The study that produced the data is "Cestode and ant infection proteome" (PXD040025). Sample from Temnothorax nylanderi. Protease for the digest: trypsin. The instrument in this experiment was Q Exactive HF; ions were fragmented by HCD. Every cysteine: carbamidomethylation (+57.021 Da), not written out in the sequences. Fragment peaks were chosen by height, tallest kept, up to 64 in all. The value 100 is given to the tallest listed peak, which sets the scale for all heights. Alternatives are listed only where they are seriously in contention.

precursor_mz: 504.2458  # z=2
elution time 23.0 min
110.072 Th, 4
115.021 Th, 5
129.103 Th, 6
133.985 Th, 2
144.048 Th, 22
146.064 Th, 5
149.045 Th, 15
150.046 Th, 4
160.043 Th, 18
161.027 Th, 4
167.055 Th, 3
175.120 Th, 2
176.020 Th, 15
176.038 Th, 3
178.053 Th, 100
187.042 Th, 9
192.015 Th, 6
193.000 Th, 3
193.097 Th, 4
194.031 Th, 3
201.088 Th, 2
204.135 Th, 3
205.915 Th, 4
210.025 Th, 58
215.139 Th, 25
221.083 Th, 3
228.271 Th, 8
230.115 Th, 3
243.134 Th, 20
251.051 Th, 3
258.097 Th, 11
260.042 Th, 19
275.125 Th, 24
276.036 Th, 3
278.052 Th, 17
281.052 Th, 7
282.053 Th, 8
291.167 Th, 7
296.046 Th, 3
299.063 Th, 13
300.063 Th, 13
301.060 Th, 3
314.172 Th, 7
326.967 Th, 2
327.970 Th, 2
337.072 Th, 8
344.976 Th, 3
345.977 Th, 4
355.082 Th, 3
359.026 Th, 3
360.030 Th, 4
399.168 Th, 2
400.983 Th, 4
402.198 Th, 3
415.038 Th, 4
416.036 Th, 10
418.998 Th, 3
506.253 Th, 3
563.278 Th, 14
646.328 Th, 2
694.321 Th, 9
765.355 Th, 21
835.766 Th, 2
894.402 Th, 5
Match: LEAMGSQSGK
Confidence: 0.99
Formula: C40H70N12O16S
Intensity explained: 20%
Cleavages seen: 7 of 9
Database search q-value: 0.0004
Measured neutral mass: 1006.477 Da
Order not shown by the fragments: S6-Q7, G9-K10
Ions assigned:
ion	m/z
y1-H2O	129.10
y2	204.14
a2	215.14
b2	243.13
y3	291.17
b3	314.17
y4-NH3	402.20
y5	506.25
y6	563.28
y7	694.32
y8	765.36
y9	894.40